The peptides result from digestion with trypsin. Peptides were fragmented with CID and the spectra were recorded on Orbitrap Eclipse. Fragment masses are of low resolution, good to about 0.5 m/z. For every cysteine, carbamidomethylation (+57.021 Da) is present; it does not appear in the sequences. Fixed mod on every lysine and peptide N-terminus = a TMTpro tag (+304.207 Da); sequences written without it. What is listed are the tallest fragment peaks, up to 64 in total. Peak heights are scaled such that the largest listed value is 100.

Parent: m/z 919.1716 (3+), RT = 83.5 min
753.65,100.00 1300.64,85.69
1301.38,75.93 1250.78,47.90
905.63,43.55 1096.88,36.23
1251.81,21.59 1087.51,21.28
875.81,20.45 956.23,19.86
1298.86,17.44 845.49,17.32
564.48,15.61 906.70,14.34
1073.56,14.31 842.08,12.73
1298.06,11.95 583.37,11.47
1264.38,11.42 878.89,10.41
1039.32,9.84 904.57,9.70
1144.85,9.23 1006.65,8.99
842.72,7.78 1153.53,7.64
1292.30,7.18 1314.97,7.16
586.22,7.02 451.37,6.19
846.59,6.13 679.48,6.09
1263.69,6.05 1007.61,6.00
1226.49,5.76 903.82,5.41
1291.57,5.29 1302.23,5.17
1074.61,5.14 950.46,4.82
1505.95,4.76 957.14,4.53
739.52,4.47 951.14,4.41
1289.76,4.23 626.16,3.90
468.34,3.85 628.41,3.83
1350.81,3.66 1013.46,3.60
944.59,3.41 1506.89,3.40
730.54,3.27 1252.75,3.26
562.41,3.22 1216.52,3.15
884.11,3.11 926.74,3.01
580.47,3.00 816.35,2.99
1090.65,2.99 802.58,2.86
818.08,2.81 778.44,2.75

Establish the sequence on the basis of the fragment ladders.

The 3+ precursor ion, m/z 919.1716, has neutral mass 2754.493 Da.

y ions: C-terminus first, starting mass water plus a proton (19.018):
y1 451.37: +432.35 = K(+304.21)
y2 564.48: +113.11 = L/I
y3 679.48: +115.00 = D
y5 905.63: +226.15 = tentatively E + P, or L/I + L/I, order unknown
y6 1006.65: +101.02 = T
y8 1250.78: +244.13 = tentatively D + E, or F + P, or L/I + M, or M(+15.99) + P, order unknown
From the final y ion to the full peptide (MH+): 1504.72 = a gap (residues unknown)

b ladder from the N-terminus, baseline proton = 1.007:
b1 468.34: +467.33 = Y with the terminal +304.21
b2 583.37: +115.03 = D
b3 730.54: +147.17 = F
b4 845.49: +114.95 = D
b5 944.59: +99.10 = V
b6 1073.56: +128.97 = E
b7 1505.95: +432.39 = K(+304.21)

These singly charged ions give only part of the sequence: YDFDVEK[244.13]T[226.15]DLK. L is written for L/I.

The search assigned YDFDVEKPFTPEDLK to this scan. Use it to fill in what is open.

PF accounts for the 244.13 gap (calc. 244.121).
PE accounts for the 226.15 gap (calc. 226.095).
Peptide mass: 2754.494 Da (calculated).

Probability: 0.99
Peak identities: 451.37 -> y1+; 468.34 -> b1+; 564.48 -> y2+; 583.37 -> b2+; 626.16 -> y8++; 679.48 -> y3+; 730.54 -> b3+; 753.65 -> b7++; 842.08 -> y9++; 845.49 -> b4+; 846.59 -> b4+ iso1; 875.81 -> b9++; 905.63 -> y5+; 944.59 -> b5+; 956.23 -> y11++; 1006.65 -> y6+; 1007.61 -> y6+ iso1; 1039.32 -> b12++; 1073.56 -> b6+; 1074.61 -> b6+ iso1; 1087.51 -> y13++ or b13-H2O++; 1096.88 -> b13++; 1144.85 -> y14++; 1250.78 -> y8+; 1251.81 -> y8+ iso1; 1505.95 -> b7+; 1506.89 -> b7+ iso1